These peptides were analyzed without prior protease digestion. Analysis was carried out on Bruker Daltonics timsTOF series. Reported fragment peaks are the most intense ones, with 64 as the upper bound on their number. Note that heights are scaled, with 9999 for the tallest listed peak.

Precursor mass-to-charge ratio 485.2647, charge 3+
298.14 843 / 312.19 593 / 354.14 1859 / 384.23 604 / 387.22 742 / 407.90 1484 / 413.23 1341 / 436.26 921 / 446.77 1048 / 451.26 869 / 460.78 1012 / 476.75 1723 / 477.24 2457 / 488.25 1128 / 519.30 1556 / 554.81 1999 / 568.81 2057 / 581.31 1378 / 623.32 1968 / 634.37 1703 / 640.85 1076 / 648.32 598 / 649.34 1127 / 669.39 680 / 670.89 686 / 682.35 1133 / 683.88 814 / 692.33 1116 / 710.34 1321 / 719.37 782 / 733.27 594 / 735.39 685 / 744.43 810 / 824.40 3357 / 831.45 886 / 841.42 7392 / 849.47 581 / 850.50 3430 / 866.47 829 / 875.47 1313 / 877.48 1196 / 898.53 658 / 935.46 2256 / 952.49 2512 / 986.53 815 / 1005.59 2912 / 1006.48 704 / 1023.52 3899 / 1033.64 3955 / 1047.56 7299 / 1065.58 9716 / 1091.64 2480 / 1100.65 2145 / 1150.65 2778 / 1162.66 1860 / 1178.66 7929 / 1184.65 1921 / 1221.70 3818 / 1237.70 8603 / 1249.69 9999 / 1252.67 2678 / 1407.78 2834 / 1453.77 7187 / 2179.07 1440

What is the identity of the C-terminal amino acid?
Tryptophan, written W.

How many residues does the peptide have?
12 amino acid residues.

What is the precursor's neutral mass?
Subtract 1.00728 from the m/z and multiply the result by 3: 1452.772 Da.

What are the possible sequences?
SEHRLSNKLLAW
P(correct): 99%

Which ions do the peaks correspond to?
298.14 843 [?] / 312.19 593 [?] / 354.14 1859 [b3] / 384.23 604 [?] / 387.22 742 [?] / 407.90 1484 [?] / 413.23 1341 [?] / 436.26 921 [?] / 446.77 1048 [?] / 451.26 869 [?] / 460.78 1012 [?] / 476.75 1723 [b8^2] / 477.24 2457 [?] / 488.25 1128 [?] / 519.30 1556 [?] / 554.81 1999 [?] / 568.81 2057 [?] / 581.31 1378 [b10-NH3^2] / 623.32 1968 [b5] / 634.37 1703 [?] / 640.85 1076 [?] / 648.32 598 [?] / 649.34 1127 [?] / 669.39 680 [?] / 670.89 686 [?] / 682.35 1133 [a6] / 683.88 814 [y11^2] / 692.33 1116 [b6-H2O] / 710.34 1321 [b6] / 719.37 782 [?] / 733.27 594 [?] / 735.39 685 [?] / 744.43 810 [y6] / 824.40 3357 [b7] / 831.45 886 [y7] / 841.42 7392 [?] / 849.47 581 [?] / 850.50 3430 [?] / 866.47 829 [?] / 875.47 1313 [?] / 877.48 1196 [?] / 898.53 658 [?] / 935.46 2256 [b8-NH3] / 952.49 2512 [b8] / 986.53 815 [?] / 1005.59 2912 [?] / 1006.48 704 [?] / 1023.52 3899 [?] / 1033.64 3955 [?] / 1047.56 7299 [b9-H2O] / 1065.58 9716 [b9] / 1091.64 2480 [?] / 1100.65 2145 [y9] / 1150.65 2778 [a10] / 1162.66 1860 [?] / 1178.66 7929 [b10] / 1184.65 1921 [?] / 1221.70 3818 [a11] / 1237.70 8603 [y10] / 1249.69 9999 [b11] / 1252.67 2678 [?] / 1407.78 2834 [?] / 1453.77 7187 [precursor] / 2179.07 1440 [?]

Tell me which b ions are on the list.
b3, b5, b6, b7, b8, b9, b10 and b11.

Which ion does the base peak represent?
m/z 1249.69 corresponds to b11, i.e. the first 11 residues (SEHRLSNKLLA), charge 1+.